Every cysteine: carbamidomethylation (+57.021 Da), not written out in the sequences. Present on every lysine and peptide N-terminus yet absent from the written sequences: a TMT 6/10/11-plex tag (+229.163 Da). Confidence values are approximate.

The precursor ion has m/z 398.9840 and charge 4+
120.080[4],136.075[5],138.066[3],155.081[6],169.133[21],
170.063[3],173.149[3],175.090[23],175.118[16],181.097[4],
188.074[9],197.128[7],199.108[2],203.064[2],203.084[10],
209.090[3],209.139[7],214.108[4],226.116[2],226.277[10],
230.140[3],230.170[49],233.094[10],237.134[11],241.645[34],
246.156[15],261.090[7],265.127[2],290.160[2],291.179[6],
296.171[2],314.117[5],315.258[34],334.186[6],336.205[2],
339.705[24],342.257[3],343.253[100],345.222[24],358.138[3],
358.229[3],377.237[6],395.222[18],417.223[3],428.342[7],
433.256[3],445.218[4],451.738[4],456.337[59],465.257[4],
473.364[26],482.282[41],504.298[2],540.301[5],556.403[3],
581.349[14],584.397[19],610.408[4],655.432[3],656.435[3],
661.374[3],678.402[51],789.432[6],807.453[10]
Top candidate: LLQAMEPVHVAR
Confidence: 99%
Chemical formula: C68[13C]4H122N19[15N]O18S
Calculated mass: 1591.9071 Da
Bonds covered: 10 of 11
Order not shown by the fragments: M5-E6
Fragment matches:
120.080[4] "?",136.075[5] "?",138.066[3] "?",155.081[6] "?",169.133[21] "internal PV-CO",
170.063[3] "?",173.149[3] "?",175.090[23] "internal AM-CO",175.118[16] "y1",181.097[4] "?",
188.074[9] "?",197.128[7] "internal PV",199.108[2] "?",203.064[2] "?",203.084[10] "internal AM",
209.090[3] "?",209.139[7] "internal VH-CO",214.108[4] "?",226.116[2] "?",226.277[10] "?",
230.140[3] "?",230.170[49] "tag ion",233.094[10] "internal ME-CO",237.134[11] "internal VH",241.645[34] "y4^2",
246.156[15] "y2",261.090[7] "internal ME",265.127[2] "?",290.160[2] "?",291.179[6] "y5^2",
296.171[2] "?",314.117[5] "?",315.258[34] "a1",334.186[6] "internal PVH",336.205[2] "internal VHV",
339.705[24] "y6^2",342.257[3] "?",343.253[100] "b1",345.222[24] "y3",358.138[3] "?",
358.229[3] "?",377.237[6] "?",395.222[18] "y7-H2O^2",417.223[3] "?",428.342[7] "a2",
433.256[3] "internal PVHV",445.218[4] "?",451.738[4] "?",456.337[59] "b2",465.257[4] "y4-NH3",
473.364[26] "?",482.282[41] "y4",504.298[2] "?",540.301[5] "?",556.403[3] "a3",
581.349[14] "y5",584.397[19] "b3",610.408[4] "?",655.432[3] "b4",656.435[3] "?",
661.374[3] "y6-NH3",678.402[51] "y6",789.432[6] "y7-H2O",807.453[10] "?"

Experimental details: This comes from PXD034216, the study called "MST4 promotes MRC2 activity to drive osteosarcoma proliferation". Sample species: Homo sapiens. Recorded for this sample: strain: SaOS-2; material: osteosarcoma cells; tmt mix: MST4 overexpression and empty vector control, three replicates each. Proteins were cut into peptides with trypsin. Instrument = Orbitrap Fusion; fragmentation = HCD.